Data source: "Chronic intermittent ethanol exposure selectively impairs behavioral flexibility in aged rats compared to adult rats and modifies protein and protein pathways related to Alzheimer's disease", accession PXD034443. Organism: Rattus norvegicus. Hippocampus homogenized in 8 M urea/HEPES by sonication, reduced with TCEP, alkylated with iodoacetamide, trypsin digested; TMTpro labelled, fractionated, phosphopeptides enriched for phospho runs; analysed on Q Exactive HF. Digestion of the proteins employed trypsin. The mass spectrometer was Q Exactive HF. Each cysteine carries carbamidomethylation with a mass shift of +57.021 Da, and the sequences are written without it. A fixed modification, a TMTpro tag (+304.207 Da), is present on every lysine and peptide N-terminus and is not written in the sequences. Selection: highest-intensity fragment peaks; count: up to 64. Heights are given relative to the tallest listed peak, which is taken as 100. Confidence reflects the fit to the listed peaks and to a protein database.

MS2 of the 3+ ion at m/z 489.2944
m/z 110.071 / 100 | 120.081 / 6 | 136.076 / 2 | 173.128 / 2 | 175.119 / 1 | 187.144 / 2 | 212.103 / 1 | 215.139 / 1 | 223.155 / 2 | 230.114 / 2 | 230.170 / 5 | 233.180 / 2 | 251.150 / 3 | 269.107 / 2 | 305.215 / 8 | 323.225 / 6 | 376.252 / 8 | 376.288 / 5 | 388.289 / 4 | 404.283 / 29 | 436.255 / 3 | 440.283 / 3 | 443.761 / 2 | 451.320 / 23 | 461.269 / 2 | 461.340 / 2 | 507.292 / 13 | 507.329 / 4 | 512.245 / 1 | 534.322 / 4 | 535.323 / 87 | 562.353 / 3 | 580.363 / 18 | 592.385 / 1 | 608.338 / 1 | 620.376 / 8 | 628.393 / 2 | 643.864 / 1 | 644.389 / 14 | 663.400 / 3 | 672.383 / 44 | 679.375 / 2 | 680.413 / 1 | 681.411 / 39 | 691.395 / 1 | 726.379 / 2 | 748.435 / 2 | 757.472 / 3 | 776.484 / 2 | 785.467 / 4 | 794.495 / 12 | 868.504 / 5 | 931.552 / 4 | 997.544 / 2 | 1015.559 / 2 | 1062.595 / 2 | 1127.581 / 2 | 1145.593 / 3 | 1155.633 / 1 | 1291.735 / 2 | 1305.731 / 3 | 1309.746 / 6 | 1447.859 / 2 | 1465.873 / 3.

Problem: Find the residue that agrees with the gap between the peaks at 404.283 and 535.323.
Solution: The residue mass of methionine (M) is 131.040, which matches the gap of 131.040.

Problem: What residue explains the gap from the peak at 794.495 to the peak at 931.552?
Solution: Subtraction gives 137.057, which matches the residue mass of histidine (H) (137.059).

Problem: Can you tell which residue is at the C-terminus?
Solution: K = lysine.

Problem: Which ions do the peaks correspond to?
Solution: [(451.320, "y1 +K"), (580.363, "y2 +E"), (681.411, "y3 +T"), (794.495, "y4 +L"), (931.552, "y5 +H"), (1062.595, "y6 +M"), (404.283, "b1 +V"), (535.323, "b2 +M"), (672.383, "b3 +H"), (785.467, "b4 +L"), (443.761, "b5++ +T"), (1015.559, "b6 +E"), (562.353, "y2-H2O"), (663.400, "y3-H2O"), (776.484, "y4-H2O"), (868.504, "b5-H2O"), (997.544, "b6-H2O"), (376.288, "a1"), (507.329, "a2"), (644.389, "a3"), (757.472, "a4"), (1465.873, "parent"), (187.144, "internal LT-CO"), (215.139, "internal LT"), (223.155, "internal HL-CO"), (251.150, "internal HL"), (269.107, "internal MH"), (110.071, "immonium H"), (305.215, "whole tag")]

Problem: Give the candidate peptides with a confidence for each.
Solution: VMHLTEK (confidence 99%)

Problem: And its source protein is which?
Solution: ATP-dependent 6-phosphofructokinase, platelet type (Pfkp, P47860), residues 619 to 625.

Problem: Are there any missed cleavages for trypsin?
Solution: No, none.